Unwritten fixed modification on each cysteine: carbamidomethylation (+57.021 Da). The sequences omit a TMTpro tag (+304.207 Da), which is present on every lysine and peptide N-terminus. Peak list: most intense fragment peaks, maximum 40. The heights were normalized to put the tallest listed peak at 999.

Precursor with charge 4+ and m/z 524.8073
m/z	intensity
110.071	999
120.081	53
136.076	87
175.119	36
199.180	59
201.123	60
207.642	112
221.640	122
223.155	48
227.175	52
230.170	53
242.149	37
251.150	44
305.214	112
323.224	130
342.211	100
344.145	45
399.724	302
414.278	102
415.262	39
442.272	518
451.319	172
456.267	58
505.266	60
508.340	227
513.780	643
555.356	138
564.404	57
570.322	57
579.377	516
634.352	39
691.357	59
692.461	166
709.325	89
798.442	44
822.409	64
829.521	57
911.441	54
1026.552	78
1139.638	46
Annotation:
451.319  y1 +K
508.340  y2 +G
579.377  y3 +A
692.461  y4 +L
829.521  y5 +H
415.262  y5²⁺
442.272  b1 +H
221.640  b1²⁺
555.356  b2 +I
342.211  b3²⁺ +Q
798.442  b4 +N[+0.9840]
399.724  b4²⁺
456.267  b5²⁺ +I
1026.552  b6 +D
513.780  b6²⁺
1139.638  b7 +I
570.322  b7²⁺
634.352  b8²⁺ +Q
505.266  b6-NH3²⁺
414.278  a1
223.155  int HL-CO
242.149  int IQ
251.150  int HL
344.145  int N[+0.9840]ID
110.071  immonium H
305.214  whole tag
Plausible peptides:
#1 HIQN[+0.9840]IDIQHLAGK (confidence 95%)
Precursor mass error: -1.6 ppm | Bonds covered: 12 of 12 | Source protein: Apolipoprotein B-100 (APOB, P04114) | Observed mass: 2095.200 Da | Residues the ladder does not order: none

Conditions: The specimen is from Homo sapiens. Cleaved with trypsin. Instrument: Orbitrap Exploris 480, HCD.